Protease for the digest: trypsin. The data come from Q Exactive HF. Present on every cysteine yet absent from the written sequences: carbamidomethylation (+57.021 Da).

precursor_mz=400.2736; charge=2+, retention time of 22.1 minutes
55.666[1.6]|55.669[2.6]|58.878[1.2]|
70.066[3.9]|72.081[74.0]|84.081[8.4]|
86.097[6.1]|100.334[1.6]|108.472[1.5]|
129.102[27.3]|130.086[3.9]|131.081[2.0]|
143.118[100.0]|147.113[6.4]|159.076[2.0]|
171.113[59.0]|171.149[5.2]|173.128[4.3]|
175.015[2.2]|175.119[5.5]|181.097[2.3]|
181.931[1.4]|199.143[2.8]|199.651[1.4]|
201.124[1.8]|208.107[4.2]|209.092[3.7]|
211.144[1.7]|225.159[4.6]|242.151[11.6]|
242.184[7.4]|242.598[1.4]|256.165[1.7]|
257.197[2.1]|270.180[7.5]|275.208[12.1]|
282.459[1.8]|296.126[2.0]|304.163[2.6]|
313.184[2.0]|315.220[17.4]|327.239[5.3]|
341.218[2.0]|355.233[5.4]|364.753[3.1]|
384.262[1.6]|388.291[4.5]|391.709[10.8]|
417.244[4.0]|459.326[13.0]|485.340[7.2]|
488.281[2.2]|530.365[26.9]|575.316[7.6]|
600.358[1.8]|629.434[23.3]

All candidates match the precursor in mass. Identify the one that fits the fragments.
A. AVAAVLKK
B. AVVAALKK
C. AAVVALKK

The peptide is AVVAALKK (B).

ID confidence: very high
Assigned peaks:
147.113	y1
275.208	y2
388.291	y3
459.326	y4
530.365	y5
629.434	y6
315.220	y6 2+
364.753	y7 2+
171.113	b2
270.180	b3
341.218	b4
129.102	y1-H2O
130.086	y1-NH3
257.197	y2-H2O
143.118	a2
242.184	a3
171.149	internal VV-CO
199.143	internal VV
242.151	internal VAA
256.165	internal AAL
355.233	internal VAAL
384.262	internal AALK
72.081	V immonium
84.081	K-NH3 immonium
86.097	L/I immonium